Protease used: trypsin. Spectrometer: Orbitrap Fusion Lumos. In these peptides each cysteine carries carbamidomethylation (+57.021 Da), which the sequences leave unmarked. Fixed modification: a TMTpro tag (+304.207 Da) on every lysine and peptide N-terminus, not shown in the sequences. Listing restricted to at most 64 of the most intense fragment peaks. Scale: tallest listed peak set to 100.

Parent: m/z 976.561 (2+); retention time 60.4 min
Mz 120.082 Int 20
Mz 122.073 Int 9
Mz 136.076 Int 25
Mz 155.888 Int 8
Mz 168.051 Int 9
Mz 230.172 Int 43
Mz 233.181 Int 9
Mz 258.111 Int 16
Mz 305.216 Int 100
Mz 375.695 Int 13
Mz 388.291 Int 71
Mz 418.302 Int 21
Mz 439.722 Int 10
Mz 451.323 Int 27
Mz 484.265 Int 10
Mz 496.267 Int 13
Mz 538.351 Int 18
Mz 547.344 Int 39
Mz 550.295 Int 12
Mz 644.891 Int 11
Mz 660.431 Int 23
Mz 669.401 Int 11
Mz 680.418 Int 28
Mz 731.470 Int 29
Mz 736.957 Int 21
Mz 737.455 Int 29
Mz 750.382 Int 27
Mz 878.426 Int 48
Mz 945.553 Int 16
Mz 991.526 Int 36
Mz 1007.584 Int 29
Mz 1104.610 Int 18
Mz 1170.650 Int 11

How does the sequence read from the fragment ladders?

With m/z 976.561 and charge 2+, the precursor has a neutral mass of 1951.107 Da.

y series (read from the C-terminus; start 19.018, water plus a proton):
y1 451.323: +432.305 = K(+304.21)
y2 538.351: +87.028 = S
y3 669.401: +131.050 = M
y5 945.553: +276.152 = tentatively L/I + Y, order unknown
Spacing between the final y ion and MH+: 1006.56 = a gap that this step does not resolve

b ions read from the N-terminal end; the starting point is a proton (1.007):
b1 418.302: +417.295 = L/I with the terminal +304.21
b2 547.344: +129.042 = E
b3 660.431: +113.087 = L/I
b4 731.470: +71.039 = A
b6 1007.584: +276.114 = tentatively E + F, order unknown
b7 1170.650: +163.066 = Y

Given the precursor mass, the b ion at 1170.650 and the y ion at 669.401 break bonds that are 113.07 apart: L/I

Putting the steps together: LELA<276.114>YLMSK. This is not a full sequence. Any L could be I.

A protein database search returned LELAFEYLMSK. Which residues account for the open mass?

- FE: calculated 276.111, observed 276.114
Peptide mass: 1951.099 Da (calculated).

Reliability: 0.99
Ions assigned:
305.216  cleaved tag
547.344  b2
1007.584  b6
731.470  b4
451.323  y1
136.076  immonium Y
660.431  b3
418.302  b1
120.082  immonium F
538.351  y2
945.553  y5
1170.650  b7
669.401  y3